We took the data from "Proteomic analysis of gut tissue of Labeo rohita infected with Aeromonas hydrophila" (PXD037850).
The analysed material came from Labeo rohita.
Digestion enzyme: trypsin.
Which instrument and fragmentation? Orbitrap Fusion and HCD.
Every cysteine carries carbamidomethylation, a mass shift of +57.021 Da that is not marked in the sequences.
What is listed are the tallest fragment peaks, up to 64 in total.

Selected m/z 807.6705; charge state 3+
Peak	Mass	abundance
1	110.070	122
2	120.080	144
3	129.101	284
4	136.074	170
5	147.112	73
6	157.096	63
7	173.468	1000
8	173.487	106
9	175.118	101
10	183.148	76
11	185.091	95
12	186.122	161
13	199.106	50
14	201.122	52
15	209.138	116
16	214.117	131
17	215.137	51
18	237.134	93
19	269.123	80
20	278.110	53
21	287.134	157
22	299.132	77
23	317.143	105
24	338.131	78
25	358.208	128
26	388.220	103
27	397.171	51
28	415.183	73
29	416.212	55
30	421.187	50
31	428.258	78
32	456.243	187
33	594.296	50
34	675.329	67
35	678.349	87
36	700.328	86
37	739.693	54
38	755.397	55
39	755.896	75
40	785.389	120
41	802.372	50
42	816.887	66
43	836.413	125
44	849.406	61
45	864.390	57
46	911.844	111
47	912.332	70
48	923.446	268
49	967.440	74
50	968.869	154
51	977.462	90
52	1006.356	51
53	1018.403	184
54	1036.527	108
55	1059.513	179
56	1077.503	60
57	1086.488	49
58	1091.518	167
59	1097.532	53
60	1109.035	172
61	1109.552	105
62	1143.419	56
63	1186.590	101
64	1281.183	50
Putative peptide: ATNVVNYEGGSWHDYCFNCK (90%)
Modified residues: only the fixed ones | Elemental formula: C105H145N29O34S2 | Matched intensity: 23% | Cleavages seen: 8 of 19 | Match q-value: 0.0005 | Observed mass: 2419.990 Da | Order not shown by the fragments: A1-N3, Y7-W12, D14-F17, N18-C19
Fragment annotation: 147.112 is y1, 421.187 is y3, 1006.356 is y7, 1143.419 is y8, 911.844 is y14^2+, 968.869 is y15^2+, 1018.403 is y16^2+, 287.134 is b3, 129.101 is y1-18, 269.123 is b3-18, 110.070 is Imm-H, 120.080 is Imm-F, 136.074 is Imm-Y